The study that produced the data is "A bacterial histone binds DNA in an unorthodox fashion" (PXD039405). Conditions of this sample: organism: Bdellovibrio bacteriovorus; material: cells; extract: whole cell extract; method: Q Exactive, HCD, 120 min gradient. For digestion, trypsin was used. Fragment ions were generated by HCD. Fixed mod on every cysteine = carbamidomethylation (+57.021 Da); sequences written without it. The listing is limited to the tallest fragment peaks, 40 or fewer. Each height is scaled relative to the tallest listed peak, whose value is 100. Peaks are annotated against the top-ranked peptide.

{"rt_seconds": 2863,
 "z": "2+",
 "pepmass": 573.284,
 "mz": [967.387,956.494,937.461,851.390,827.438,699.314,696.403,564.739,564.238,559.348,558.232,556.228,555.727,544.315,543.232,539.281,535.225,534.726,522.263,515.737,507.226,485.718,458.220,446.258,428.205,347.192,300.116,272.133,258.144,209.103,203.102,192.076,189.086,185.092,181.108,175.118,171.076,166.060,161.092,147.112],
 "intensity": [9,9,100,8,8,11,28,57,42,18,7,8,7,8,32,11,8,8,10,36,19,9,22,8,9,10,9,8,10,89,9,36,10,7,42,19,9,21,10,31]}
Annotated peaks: {"y1": 147.11, "a2": 161.09, "b2-H2O": 171.08, "b2": 189.09, "y2-H2O": 258.14, "b3-H2O": 300.12, "y3": 347.19, "y4": 446.26, "y9^2+": 522.26, "y5": 559.35, "y6": 696.40, "b6": 699.31, "y7": 827.44, "y8": 956.49}
Peptide: TSEMHLVAEK at M+1
How sure: fairly confident
Molecular formula: C48H81N13O17S
Intensity explained: 22%
Bond coverage: 8 of 9
Neutral mass: 1144.553 Da (M+1 peak)